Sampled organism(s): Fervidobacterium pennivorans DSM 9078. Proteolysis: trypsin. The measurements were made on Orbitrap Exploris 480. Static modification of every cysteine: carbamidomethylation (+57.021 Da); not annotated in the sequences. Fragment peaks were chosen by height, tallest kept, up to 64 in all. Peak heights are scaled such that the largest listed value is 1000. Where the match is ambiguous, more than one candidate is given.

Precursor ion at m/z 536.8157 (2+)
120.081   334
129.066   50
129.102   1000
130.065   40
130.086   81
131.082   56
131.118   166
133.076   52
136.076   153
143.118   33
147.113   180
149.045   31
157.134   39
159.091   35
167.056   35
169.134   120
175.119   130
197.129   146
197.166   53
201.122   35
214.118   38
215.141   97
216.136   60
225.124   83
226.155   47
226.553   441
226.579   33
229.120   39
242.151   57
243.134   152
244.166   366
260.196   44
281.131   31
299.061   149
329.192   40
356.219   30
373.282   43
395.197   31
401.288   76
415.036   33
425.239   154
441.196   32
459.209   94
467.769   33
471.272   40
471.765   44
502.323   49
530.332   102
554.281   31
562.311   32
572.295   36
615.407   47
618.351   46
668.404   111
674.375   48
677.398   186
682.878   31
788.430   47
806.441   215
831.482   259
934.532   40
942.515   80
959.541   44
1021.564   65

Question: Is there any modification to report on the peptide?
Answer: No, nothing to report.

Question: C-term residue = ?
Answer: Lysine (K).

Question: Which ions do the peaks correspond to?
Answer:
129.102: y1-18
831.482: y7
147.113: y1
225.124: b2-17
130.086: y1-17
942.515: y8-17
242.151: b2
502.323: y4
615.407: y5
959.541: y8
471.765: y8-17^2+
260.196: y2
373.282: y3
471.272: y8-18^2+
441.196: b4-17
554.281: b5-17

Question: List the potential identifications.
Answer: IQSEIELLK, 99%
Probable second peptide in the scan: KIELTSKEFEILR/3 at m/z 535.98, with y1 175.119, y3 401.288, y4 530.332, y5 677.398, y6 806.441, y7 934.532, y8 1021.564